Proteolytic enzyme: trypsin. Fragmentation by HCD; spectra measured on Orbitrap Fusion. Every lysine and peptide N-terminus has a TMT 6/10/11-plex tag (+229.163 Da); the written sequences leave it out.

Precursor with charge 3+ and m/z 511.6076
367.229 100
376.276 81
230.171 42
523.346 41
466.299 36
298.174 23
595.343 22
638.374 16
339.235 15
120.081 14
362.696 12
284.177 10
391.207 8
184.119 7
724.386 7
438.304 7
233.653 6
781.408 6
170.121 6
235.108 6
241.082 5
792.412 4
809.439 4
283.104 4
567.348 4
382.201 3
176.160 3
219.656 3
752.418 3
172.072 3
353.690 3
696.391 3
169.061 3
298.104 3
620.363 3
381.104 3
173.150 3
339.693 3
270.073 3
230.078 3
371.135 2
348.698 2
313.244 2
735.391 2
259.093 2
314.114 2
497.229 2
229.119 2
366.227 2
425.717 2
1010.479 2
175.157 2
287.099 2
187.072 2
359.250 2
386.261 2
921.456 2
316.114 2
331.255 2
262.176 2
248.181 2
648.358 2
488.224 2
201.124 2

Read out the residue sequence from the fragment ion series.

The precursor sits at m/z 511.6076 with charge 3+, so the neutral mass is 1531.801 Da.

y series, C-terminal end first, starting from the mass of water plus a proton (19.018):
y1 376.276: +357.258 = K(+229.16)
y2 523.346: +147.070 = F
y3 638.374: +115.028 = D
y4 752.418: +114.044 = N
y5 809.439: +57.021 = G
What is left from the last y ion to MH+: 723.37 = a gap, left open

The b series goes from the N-terminus, and its starting value is a proton (1.007):
b1 367.229: +366.222 = H with the terminal +229.16
b2 466.299: +99.070 = V
b3 595.343: +129.044 = E
b4 724.386: +129.043 = E
b5 781.408: +57.022 = G
b7 1010.479: +229.071 = a mass that would fit D + N
From the last b ion to the whole peptide (MH+ - H2O): 504.32 = a mass that would fit F + K(+229.16)

Match: HVEEGNDFK, calculated mass 1531.804 Da.

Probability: 0.99
Ions assigned: b1 (367.23), y1 (376.28), cleaved tag (230.17), y2 (523.35), b2 (466.30), b3++ (298.17), b3 (595.34), y3 (638.37), a1 (339.24), imm(F) (120.08), b4++ (362.70), b5++ (391.21), b1++ (184.12), b4 (724.39), a2 (438.30), b2++ (233.65), b5 (781.41), int(EE-H2O) (241.08), y5-NH3 (792.41), y5 (809.44), a3 (567.35), b5-H2O++ (382.20), y4 (752.42), int(GN) (172.07), b4-H2O++ (353.69), a4 (696.39), int(EG-H2O) (169.06), int(EEG-H2O) (298.10), y3-H2O (620.36), int(ND) (230.08), y4-NH3 (735.39), int(EE) (259.09), b7-NH3++ (497.23), int(VE) (229.12), b7 (1010.48), int(GND) (287.10), int(EG) (187.07), y1-NH3 (359.25), y6-NH3 (921.46), int(EEG) (316.11), y2++ (262.18), int(VE-CO) (201.12)